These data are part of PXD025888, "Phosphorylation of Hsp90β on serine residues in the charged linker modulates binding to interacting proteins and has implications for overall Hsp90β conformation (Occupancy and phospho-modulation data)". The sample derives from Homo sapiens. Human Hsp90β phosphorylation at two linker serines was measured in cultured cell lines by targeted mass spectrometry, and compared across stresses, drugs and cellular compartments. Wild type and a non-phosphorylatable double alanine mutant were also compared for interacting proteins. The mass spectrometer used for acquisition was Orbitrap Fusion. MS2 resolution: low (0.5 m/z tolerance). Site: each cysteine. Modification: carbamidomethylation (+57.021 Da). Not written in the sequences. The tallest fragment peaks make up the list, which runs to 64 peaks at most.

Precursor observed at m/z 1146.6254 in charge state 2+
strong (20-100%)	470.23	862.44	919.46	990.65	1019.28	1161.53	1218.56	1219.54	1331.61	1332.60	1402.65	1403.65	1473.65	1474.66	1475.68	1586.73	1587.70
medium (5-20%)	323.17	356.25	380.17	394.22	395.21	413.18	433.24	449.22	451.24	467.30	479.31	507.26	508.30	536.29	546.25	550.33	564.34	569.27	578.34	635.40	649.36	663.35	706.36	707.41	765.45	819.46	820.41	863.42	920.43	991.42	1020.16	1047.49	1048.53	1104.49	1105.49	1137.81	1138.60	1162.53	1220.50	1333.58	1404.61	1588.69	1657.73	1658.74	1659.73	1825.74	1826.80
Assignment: GVVGPGPAAIAALGGGGAGPPVVGGGGGR[Label:13C(6)15N(4)], near certain, 99%
PTMs: a heavy SILAC label on R29
Chemical formula: C93[13C]6H164N28[15N]4O30
From protein: Oxysterol-binding protein 1 (OSBP, P22059)
Protein's organism: Homo sapiens
Measured neutral mass: 2291.236 Da
Peak annotations: 356.25 y4, 413.18 y5, 470.23 y6, 569.27 y7, 765.45 y9, 862.44 y10, 919.46 y11, 1047.49 y13, 1104.49 y14, 1161.53 y15, 1218.56 y16, 1331.61 y17, 1402.65 y18, 1473.65 y19, 1586.73 y20, 1657.73 y21, 1019.28 y26^2, 467.30 b6, 564.34 b7, 635.40 b8, 706.36 b9, 819.46 b10, 449.22 b6-H2O, 546.25 b7-H2O, 536.29 a7, 990.65 y25^2 or y12, 1137.81 precursor-H2O^2, 707.41 b9 13C, 863.42 y10 13C, 920.43 y11 13C, 1048.53 y13 13C, 1105.49 y14 13C, 1162.53 y15 13C, 1219.54 y16 13C, 1332.60 y17 13C, 1403.65 y18 13C, 1474.66 y19 13C, 1587.70 y20 13C, 1658.74 y21 13C